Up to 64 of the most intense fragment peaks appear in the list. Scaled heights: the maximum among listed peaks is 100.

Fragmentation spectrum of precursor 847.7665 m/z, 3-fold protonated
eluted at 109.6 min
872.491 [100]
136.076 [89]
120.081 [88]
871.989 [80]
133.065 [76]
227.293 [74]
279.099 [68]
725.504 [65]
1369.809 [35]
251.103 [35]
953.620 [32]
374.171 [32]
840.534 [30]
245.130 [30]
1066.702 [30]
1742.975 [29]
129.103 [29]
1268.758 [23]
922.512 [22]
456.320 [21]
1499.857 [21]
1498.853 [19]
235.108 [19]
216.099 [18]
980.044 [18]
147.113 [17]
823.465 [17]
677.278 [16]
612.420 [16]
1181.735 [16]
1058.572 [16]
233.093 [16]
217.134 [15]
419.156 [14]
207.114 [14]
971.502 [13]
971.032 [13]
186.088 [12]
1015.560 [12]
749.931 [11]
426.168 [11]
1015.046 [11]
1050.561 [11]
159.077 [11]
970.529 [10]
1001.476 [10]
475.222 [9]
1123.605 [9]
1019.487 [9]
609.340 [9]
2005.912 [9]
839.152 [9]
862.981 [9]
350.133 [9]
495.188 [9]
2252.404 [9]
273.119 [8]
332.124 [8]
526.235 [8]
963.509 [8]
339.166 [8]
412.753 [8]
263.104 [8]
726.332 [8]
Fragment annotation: 120.08 -> immonium F, 129.10 -> y1-H2O, 136.08 -> immonium Y, 147.11 -> y1, 159.08 -> int SA, 186.09 -> int AN, 207.11 -> int FS-CO, 216.10 -> int NT, 217.13 -> int PF-CO, 235.11 -> int FS, 245.13 -> int PF, 251.10 -> a2, 263.10 -> int DF, 273.12 -> int SAN, 279.10 -> b2, 332.12 -> int DFS-H2O, 350.13 -> int DFS, 374.17 -> int PFE, 426.17 -> b3, 456.32 -> y4, 475.22 -> int TPFE, 495.19 -> b4-H2O, 612.42 -> y5, 677.28 -> int PFETSD, 725.50 -> y6, 749.93 -> y13^2+, 823.47 -> y14^2+, 840.53 -> y7, 862.98 -> y15-H2O^2+, 871.99 -> y15^2+, 872.49 -> y15^2+ isotope, 922.51 -> y16^2+, 953.62 -> y8, 970.53 -> y17-H2O^2+, 971.03 -> y17-NH3^2+, 1058.57 -> y19^2+, 1066.70 -> y9, 1181.74 -> y10, 1268.76 -> y11, 1369.81 -> y12, 1498.85 -> y13, 1499.86 -> y13 isotope, 1742.98 -> y15
Putative IDs: {"YDFSANTPFETSDILDLRPVIK": 0.99}
Monoisotopic mass: 2540.2799 Da
Precursor mass error: -0.9 ppm
Share of listed intensity explained: 77%
Bond coverage: 16 of 21
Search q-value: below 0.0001
Residues the ladder does not order: Y1-D2, S4-N6, P19-I21

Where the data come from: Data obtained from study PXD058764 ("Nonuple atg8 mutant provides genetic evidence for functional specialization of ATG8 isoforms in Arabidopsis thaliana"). The sample originates from Arabidopsis thaliana. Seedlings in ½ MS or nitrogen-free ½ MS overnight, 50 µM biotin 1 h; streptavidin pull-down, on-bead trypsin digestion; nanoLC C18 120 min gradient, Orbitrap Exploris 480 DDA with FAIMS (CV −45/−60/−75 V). Peptides were produced with trypsin as the protease. MS/MS on Orbitrap Exploris 480, fragmentation by HCD.